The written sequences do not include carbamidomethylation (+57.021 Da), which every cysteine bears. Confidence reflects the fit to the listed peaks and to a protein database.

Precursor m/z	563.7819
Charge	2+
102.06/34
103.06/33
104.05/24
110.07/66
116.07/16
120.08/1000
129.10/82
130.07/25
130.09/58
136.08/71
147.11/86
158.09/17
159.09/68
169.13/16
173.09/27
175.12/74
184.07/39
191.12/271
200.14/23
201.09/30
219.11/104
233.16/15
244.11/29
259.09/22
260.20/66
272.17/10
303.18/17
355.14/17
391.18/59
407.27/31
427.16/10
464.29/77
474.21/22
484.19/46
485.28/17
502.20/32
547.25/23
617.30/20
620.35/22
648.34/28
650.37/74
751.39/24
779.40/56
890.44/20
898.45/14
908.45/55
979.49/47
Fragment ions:
y1 147.11
y2 260.20
y3 407.27
y4 464.29
y5 650.37
y7 908.45
y8 979.49
b2 219.11
y1-H2O 129.10
y1-NH3 130.09
y7-H2O 890.44
a2 191.12
internal AE-CO 173.09
internal AE 201.09
internal WG 244.11
internal EE 259.09
internal WGF 391.18
internal EEWG 502.20
immonium E 102.06
immonium F 120.08
immonium W 159.09
Top hit: FAEEWGFIK
Estimated confidence: 99%
Alternatives: none
Modifications: none; Chemical formula: C56H75N11O14; Calculated mass: 1125.5495 Da; Error: -0.2 ppm; Explained intensity: 75%; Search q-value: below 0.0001; Taxon: Neurospora crassa; Neutral mass: 1125.549 Da; Stretches of unproven order: none

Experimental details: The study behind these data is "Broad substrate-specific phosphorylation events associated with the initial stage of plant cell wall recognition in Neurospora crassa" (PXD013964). Sample organism: Neurospora crassa. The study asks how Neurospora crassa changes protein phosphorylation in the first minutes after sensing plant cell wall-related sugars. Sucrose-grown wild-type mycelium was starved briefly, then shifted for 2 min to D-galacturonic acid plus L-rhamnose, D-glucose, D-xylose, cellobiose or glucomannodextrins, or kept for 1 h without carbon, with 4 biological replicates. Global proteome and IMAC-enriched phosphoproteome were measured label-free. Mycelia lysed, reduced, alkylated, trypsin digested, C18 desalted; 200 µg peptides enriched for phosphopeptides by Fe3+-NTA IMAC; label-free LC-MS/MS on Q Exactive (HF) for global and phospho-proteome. Sample conditions: strain: FGSC 2489; genotype: wild type; medium: Vogel's salts, pre-grown on 2% sucrose; treatment: D-xylose; dose: 2 mM; time: 2 minute. Proteins were subjected to digestion with trypsin.